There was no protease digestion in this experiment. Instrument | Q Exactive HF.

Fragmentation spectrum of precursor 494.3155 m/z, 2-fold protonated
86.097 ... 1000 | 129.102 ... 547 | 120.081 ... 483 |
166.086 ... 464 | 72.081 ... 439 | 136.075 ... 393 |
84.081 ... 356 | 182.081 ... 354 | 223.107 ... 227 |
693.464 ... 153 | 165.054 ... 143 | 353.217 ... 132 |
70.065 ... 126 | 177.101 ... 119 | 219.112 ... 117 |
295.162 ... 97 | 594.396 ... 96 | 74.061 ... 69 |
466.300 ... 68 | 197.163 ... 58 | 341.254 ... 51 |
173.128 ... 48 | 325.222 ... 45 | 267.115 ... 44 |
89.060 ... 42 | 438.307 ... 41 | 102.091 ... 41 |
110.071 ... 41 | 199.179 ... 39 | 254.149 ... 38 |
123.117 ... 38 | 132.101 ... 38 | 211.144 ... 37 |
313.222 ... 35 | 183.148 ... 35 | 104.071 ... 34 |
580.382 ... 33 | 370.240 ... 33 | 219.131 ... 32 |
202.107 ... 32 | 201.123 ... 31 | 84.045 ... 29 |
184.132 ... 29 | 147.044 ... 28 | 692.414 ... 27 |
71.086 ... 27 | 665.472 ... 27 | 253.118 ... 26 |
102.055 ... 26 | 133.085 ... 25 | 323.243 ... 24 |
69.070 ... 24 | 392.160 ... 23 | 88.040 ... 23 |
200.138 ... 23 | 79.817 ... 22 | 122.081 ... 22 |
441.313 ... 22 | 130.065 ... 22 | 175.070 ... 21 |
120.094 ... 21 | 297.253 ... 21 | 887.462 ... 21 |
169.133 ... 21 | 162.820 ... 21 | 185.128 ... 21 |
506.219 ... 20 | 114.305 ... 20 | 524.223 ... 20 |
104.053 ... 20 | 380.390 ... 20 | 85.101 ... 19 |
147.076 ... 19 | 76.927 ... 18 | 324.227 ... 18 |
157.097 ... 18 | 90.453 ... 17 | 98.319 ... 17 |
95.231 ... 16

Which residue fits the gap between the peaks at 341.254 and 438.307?
The gap amounts to 97.053; the matching residue is proline (P) at residue mass 97.053.

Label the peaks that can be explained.
182.081: y1 +Y
295.162: y2 +L
341.254: b3 +KVL
438.307: b4 +P
594.396: b6 +VG
693.464: b7 +V
211.144: b2-NH3
323.243: b3-H2O
324.227: b3-NH3
665.472: a7
254.149: internal-PVG
353.217: internal-PVGV
466.300: internal-PVGVL
70.065: immonium P
72.081: immonium V
84.081: immonium K-NH3
86.097: immonium L/I
136.075: immonium Y

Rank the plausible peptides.
KVLPVGVLY
Confidence in the match: 99%

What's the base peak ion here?
That peak, m/z 86.097, is immonium L/I: the immonium ion of leucine or isoleucine.